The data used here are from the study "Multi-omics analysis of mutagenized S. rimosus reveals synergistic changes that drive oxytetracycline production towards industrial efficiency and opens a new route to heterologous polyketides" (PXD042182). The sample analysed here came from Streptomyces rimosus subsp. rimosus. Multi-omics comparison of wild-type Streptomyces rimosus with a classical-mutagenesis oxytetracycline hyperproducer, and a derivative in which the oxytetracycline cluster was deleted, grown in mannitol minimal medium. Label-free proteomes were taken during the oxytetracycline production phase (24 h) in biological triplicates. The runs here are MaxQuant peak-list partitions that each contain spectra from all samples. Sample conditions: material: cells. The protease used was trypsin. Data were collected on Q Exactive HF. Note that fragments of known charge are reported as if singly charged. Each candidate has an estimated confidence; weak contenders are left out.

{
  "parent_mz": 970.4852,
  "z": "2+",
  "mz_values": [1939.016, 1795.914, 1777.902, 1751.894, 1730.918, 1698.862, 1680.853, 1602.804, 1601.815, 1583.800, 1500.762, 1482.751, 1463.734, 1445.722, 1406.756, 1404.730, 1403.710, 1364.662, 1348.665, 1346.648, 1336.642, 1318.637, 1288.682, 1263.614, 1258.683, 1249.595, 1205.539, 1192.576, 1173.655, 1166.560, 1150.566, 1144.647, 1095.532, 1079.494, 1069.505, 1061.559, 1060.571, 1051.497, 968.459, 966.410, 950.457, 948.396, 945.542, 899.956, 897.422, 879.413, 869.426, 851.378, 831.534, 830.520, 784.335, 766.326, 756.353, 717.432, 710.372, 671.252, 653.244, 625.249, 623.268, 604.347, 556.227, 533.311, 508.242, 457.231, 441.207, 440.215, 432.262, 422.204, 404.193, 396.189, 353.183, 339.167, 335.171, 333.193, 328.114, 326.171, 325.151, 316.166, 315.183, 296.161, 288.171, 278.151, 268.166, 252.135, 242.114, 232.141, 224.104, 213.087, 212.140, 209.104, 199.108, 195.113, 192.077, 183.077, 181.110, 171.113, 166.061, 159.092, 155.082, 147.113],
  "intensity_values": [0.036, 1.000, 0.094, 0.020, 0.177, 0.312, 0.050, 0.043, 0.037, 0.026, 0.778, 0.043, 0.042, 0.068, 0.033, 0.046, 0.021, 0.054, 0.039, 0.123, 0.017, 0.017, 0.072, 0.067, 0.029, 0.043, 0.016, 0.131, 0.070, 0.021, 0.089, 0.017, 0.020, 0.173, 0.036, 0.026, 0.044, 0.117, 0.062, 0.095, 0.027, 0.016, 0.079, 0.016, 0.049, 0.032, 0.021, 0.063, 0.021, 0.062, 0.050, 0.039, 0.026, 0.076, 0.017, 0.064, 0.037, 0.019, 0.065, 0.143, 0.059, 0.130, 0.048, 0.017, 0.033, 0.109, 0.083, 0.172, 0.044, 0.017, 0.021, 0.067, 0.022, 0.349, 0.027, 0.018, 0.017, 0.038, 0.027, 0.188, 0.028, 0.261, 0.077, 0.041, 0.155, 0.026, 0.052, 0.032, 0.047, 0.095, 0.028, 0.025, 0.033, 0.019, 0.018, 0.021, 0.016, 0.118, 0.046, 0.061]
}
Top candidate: SGPPTPDDLDDLLATVWK - confident
Mods: none | Calculated mass: 1938.9575 Da | Precursor error: -0.8 ppm | Bond coverage: 16 of 17 | Species: Streptomyces rimosus | Measured neutral mass: 1938.956 Da
Ions assigned: 147.113 y_1; 155.082 int. GP; 159.092 imm(W); 171.113 int. PT-28; 195.113 int. PP; 199.108 int. PT; 213.087 int. PD; 224.104 b_3-18; 242.114 b_3; 252.135 int. GPP; 278.151 int. PPT-18; 296.161 int. PPT; 315.183 y_2-18; 316.166 y_2-17; 328.114 int. PDD; 333.193 y_2; 339.167 b_4; 353.183 int. GPPT; 422.204 b_5-18; 432.262 y_3; 440.215 b_5; 457.231 int. LDDL; 508.242 int. PPTPD; 533.311 y_4; 556.227 int. PDDLD; 604.347 y_5; 623.268 int. PPTPDD; 671.252 int. PDDLDD; 717.432 y_6; 830.520 y_7; 945.542 y_8; 1060.571 y_9; 1173.655 y_10; 1205.539 b_12-18; 1288.682 y_11; 1336.642 b_13; 1403.710 y_12; 1482.751 y_13-18; 1500.762 y_13; 1583.800 y_14-18; 1601.815 y_14; 1680.853 y_15-18; 1698.862 y_15; 1777.902 y_16-18; 1795.914 y_16